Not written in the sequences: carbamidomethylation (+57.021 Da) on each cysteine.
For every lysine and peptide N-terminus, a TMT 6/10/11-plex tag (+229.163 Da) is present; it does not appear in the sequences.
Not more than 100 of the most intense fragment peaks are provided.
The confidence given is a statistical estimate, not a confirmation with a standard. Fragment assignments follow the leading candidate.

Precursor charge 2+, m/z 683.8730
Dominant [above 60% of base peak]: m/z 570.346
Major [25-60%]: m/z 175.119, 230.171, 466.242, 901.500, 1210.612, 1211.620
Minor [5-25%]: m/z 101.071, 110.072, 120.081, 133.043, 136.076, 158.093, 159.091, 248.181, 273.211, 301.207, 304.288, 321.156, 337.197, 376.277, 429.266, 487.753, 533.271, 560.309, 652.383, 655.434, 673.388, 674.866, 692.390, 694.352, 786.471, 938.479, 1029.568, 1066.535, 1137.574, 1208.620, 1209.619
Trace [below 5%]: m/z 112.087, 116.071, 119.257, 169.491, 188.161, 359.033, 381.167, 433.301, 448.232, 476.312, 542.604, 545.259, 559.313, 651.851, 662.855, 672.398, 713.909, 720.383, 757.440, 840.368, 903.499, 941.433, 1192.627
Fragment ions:
175.119: y1 +R
466.242: y3 +QY
694.352: y5 +LD
938.479: y7 +ML
1066.535: y8 +Q
301.207: b1 +A
429.266: b2 +Q
560.309: b3 +M
673.388: b4 +L
786.471: b5 +L
901.500: b6 +D
1029.568: b7 +Q
1192.627: b8 +Y
158.093: y1-NH3
321.156: y2-NH3
448.232: y3-H2O
273.211: a1
674.866: parent-H2O^2+
101.071: Q immonium
112.087: R-NH3 immonium
136.076: Y immonium
230.171: tag ion
Interpretation: AQMLLDQYR 0.99
Modified residues: only the fixed ones
Calculated mass: 1365.7278 Da
Bond coverage: 8 of 8
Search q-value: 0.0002
Protein match: Alpha-mannosidase 2 (Man2a1, P28494)
Species: Rattus norvegicus
Precursor neutral mass: 1365.731 Da
Stretches of unproven order: none

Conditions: Sample: Rattus norvegicus. Recorded for this sample: material: adenohypophysis; multiplexed conditions: negative control and GnRH (gonadorelin) treated. Proteolysis was carried out with trypsin. The instrument was Q Exactive HF, and the fragmentation method was HCD.